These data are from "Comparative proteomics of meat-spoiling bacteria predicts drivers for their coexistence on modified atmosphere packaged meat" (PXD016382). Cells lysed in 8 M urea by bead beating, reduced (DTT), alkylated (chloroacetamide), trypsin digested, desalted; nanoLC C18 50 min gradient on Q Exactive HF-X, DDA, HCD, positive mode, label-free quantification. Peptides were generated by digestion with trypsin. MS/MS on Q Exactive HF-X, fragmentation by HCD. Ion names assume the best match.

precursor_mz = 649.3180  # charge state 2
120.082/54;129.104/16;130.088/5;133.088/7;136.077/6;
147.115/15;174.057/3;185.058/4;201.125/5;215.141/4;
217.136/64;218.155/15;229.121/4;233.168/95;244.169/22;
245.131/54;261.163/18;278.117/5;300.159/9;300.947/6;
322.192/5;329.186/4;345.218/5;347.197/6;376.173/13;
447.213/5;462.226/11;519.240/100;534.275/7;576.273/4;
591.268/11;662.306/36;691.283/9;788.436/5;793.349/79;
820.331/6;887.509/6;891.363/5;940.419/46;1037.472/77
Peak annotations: 120.082 -> imm(F), 129.104 -> y1-H2O, 130.088 -> y1-NH3, 147.115 -> y1, 201.125 -> y2-NH3, 217.136 -> PF-CO internal, 218.155 -> y2, 233.168 -> a2, 245.131 -> PF internal, 261.163 -> b2, 329.186 -> y3-H2O, 347.197 -> y3, 376.173 -> PFM internal, 447.213 -> PFMA internal, 462.226 -> y4, 519.240 -> y9^2, 591.268 -> y5, 662.306 -> y6, 691.283 -> PFMAED internal, 793.349 -> y7, 940.419 -> y8, 1037.472 -> y9
Proposed peptides: {"FIPFMAEDEAK": 0.99}
Modified residues: none
Molecular formula: C60H88N12O18S
Mass error: +11.9 ppm
Explained intensity: 87%
Order not fixed by the main ion series: F1-I2